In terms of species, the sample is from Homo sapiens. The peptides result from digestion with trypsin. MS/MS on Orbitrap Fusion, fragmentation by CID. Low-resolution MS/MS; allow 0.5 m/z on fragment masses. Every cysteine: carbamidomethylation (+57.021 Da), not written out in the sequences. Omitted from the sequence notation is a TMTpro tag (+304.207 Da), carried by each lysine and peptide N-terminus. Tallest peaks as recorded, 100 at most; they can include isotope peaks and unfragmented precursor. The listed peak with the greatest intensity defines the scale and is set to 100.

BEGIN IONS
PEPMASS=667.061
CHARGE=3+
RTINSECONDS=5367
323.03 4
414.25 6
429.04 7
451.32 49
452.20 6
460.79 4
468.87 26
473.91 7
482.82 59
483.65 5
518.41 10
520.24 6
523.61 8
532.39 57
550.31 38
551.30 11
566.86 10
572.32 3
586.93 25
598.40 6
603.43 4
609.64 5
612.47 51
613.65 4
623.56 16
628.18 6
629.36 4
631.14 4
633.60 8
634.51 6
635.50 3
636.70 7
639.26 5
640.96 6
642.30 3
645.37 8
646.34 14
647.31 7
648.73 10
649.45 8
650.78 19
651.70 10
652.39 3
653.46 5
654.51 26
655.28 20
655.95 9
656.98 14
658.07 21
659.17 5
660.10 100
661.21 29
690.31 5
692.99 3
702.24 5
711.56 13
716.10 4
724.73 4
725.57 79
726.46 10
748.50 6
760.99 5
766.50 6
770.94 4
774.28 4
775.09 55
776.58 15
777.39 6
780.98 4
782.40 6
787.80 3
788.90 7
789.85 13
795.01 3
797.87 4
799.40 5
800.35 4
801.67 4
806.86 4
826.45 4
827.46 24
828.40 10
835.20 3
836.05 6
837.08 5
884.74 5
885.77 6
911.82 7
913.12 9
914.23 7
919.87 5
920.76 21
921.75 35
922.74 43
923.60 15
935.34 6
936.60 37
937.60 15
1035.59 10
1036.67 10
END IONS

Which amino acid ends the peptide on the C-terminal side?
K = lysine.

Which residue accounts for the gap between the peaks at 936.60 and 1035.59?
The residue mass of valine (V) is 99.07, which matches the gap of 98.99.

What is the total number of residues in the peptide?
12 amino acid residues.

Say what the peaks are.
451.32,y(1)
550.31,y(2)
776.58,y(4)
936.60,y(5)
468.87,y(5)^2
1035.59,y(6)
518.41,y(6)^2
586.93,y(7)^2
827.46,b(5)
482.82,b(6)^2
612.47,b(8)^2
725.57,b(10)^2
775.09,b(11)^2
660.10,b(9)-H2O^2
532.39,b(7)^2 or y(2)-H2O
452.20,y(1) M+1
551.30,y(2) M+1
777.39,y(4) M+1
828.40,b(5) M+1
937.60,y(5) M+1

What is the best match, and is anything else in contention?
SIQGHHVCLLVK, very high

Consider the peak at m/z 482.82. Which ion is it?
For m/z 482.82, the assignment is b(6)^2: the first 6 residues (SIQGHH), charge 2+.

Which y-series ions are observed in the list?
y1, y2, y4, y5, y6 and y7.

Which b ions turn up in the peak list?
b5, b6, b8, b10 and b11.

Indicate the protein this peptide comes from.
AP-3 complex subunit delta-1 (AP3D1, O14617), residues 1110 to 1121.